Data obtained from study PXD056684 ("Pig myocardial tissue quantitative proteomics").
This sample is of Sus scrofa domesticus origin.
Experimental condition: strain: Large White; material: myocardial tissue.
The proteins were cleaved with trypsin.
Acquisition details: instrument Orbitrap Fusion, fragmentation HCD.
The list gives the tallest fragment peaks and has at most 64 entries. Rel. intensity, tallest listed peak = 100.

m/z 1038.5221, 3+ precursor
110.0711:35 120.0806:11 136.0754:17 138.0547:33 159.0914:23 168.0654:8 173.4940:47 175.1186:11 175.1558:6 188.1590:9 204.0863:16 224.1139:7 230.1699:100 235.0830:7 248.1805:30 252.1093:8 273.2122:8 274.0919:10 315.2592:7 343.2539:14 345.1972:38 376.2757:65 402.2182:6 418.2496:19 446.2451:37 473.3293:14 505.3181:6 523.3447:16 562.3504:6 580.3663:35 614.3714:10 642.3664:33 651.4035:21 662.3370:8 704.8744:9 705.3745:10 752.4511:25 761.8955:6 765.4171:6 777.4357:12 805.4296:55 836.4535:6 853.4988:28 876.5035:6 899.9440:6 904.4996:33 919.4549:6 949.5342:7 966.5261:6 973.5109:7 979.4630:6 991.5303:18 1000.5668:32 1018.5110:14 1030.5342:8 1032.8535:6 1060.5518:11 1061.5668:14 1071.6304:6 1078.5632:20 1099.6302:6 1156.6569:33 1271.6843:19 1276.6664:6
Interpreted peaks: y1 +K(+229.16) 376.2757; y2 +F 523.3447; y3 +G 580.3663; y4 +A 651.4035; y5 +T 752.4511; y6 +T 853.4988; y7 +F 1000.5668; y8 +V 1099.6302; y9 +G 1156.6569; y10 +N(+0.98) 1271.6843; y11++ +H 704.8744; y12++ +N 761.8955; y14++ +WE 919.4549; y16++ +PT 1018.5110; b1 +(+229.16)-D 345.1972; b2 +T 446.2451; b4 +PV 642.3664; b5 +Y 805.4296; b6 +V 904.4996; b7 +S 991.5303; b8 +S 1078.5632; b10 +PT 1276.6664; b15++ 979.4630; b7-H2O 973.5109; b8-H2O 1060.5518; a2 418.2496; a4 614.3714; a5 777.4357; a6 876.5035; precursor-NH3+++ 1032.8535; internal-NH-CO 224.1139; internal-NH 252.1093; immonium H 110.0711; immonium F 120.0806; immonium Y 136.0754; immonium W 159.0914; whole tag 230.1699; y11++ 13C 705.3745
Peptide candidates:
* (+229.16)-DTPVYVSSPTWENHN(+0.98)GVFTTAGFK(+229.16): 99%
PTMs: a TMT 6/10/11-plex tag on the N-terminus, deamidation on N15 and a TMT 6/10/11-plex tag on K24 | Chemical formula: C137[13C]8H211N31[15N]2O43 | Calculated mass: 3112.5548 Da | Error: -3.3 ppm | Matched intensity: 74% | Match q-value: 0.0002 | Residues whose order the peaks leave open: P3-V4, P9-T10, W11-E12